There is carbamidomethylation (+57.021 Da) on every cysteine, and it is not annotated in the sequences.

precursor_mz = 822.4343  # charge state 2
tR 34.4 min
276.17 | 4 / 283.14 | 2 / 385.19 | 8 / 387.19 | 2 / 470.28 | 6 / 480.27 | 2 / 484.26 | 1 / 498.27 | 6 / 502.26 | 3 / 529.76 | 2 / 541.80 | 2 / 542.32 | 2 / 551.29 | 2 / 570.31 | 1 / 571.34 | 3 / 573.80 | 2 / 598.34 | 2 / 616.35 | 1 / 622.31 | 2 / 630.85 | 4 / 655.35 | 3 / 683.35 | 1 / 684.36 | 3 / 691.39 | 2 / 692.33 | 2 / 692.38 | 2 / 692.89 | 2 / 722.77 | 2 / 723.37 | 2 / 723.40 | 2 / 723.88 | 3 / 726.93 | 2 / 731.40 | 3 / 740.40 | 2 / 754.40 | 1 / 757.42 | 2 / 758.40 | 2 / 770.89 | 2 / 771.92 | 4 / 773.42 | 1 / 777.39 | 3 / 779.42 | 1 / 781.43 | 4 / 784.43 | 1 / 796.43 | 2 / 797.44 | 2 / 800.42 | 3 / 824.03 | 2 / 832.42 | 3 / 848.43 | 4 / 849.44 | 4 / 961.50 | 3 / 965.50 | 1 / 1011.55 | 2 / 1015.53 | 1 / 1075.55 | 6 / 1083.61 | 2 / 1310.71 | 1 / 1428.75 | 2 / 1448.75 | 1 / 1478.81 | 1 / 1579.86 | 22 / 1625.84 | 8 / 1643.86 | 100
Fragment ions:
- y2 +TR, 276.17
- y4 +PE, 502.26
- y6 +M(+15.99)K, 777.39
- y7 +A, 848.43
- y8 +L, 961.50
- y9 +N, 1075.55
- y10^2+ +A, 573.80
- y12^2+ +WI, 723.37
- y13^2+ +P, 771.92
- b3 +TPW, 385.19
- b4 +I, 498.27
- b6 +AN, 683.35
- b7 +L, 796.43
- y3-H2O, 387.19
- y7-CH4SO, 784.43
- y9-CH4SO, 1011.55
- y9-NH3^2+, 529.76
- y10-CH4SO^2+, 541.80
- y12-NH3, 1428.75
- y13-CH4SO, 1478.81
- b4-H2O, 480.27
- b5-H2O, 551.29
- b7-NH3, 779.42
- a4, 470.28
- a6, 655.35
- precursor, 1643.86
- y12^2+ isotope, 723.88
Matches:
  TPWIANLAM(+15.99)KPETR (near certain)
Modifications: oxidation on M9
Molecular formula: C73H118N20O21S
Theoretical neutral mass: 1642.8501 Da
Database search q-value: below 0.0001
Organism: Brucella abortus
Measured neutral mass: 1642.854 Da
Residues whose order the peaks leave open: M9-K10, P11-E12, T13-R14

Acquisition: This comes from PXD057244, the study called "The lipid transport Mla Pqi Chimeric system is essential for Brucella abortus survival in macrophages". Sample organism: Brucella abortus. Sample details: material: cell lysate; extract: Strep-tag affinity pull-down of MpcA (MagStrep XT beads). The protease here was trypsin. Instrument of acquisition: timsTOF Pro.